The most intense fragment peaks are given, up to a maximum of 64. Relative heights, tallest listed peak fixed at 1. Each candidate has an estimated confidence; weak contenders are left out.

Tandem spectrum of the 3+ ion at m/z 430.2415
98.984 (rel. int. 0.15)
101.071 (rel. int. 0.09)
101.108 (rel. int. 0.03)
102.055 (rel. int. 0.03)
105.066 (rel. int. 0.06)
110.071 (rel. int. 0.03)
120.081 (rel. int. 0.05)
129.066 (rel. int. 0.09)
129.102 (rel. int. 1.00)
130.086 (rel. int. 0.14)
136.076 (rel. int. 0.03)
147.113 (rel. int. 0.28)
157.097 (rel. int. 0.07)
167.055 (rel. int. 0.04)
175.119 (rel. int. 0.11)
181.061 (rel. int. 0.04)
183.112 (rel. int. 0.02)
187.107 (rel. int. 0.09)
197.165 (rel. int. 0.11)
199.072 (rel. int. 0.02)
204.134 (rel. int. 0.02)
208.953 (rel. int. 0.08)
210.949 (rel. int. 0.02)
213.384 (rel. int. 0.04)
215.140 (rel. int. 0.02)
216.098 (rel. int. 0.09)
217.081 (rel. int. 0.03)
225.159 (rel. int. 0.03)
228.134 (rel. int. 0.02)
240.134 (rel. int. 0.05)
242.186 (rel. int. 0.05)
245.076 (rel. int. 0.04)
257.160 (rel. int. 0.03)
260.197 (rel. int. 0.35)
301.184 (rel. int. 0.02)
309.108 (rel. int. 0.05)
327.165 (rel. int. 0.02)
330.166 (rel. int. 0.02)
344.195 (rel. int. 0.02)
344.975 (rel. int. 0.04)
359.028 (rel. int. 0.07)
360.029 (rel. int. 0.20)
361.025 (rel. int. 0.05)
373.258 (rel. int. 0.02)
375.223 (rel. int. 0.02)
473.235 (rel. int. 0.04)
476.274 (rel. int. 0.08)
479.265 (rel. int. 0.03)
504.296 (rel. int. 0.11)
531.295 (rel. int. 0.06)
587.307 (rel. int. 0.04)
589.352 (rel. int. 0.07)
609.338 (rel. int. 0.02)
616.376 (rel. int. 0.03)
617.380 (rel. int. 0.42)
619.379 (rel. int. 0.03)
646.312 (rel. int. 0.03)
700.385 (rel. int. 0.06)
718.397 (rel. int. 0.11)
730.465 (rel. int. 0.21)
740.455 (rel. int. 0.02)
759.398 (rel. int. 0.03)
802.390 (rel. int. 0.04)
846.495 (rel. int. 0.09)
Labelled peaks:
- 147.11: y1 +K
- 260.20: y2 +L
- 375.22: y3 +D
- 476.27: y4 +T
- 589.35: y5 +I
- 718.40: y6 +E
- 846.50: y7 +K
- 531.30: y9++ +SQ
- 609.34: y11++ +GV
- 129.07: b2 +AG
- 228.13: b3 +V
- 129.10: y1-H2O
- 130.09: y1-NH3
- 242.19: y2-H2O
- 700.39: y6-H2O
- 479.27: y8-NH3++
- 101.07: a2
- 330.17: ITD internal
- 344.20: SQK internal
- 473.24: SQKE internal
- 101.11: imm(K)
- 102.06: imm(E)
Assignment: AGVSQKEITDLK, secure
Modifications: none; Elemental formula: C55H97N15O20; Precursor error: -0.6 ppm; Explained intensity: 50%; Bonds covered: 10 of 11; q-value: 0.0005; Organism: Dreissena polymorpha; Neutral mass: 1287.703 Da; Order taken from the database: S4-Q5

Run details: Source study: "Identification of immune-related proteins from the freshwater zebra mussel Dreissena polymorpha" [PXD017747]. Sampled organism(s): Dreissena polymorpha. For digestion, trypsin was used. MS instrument: Q Exactive HF.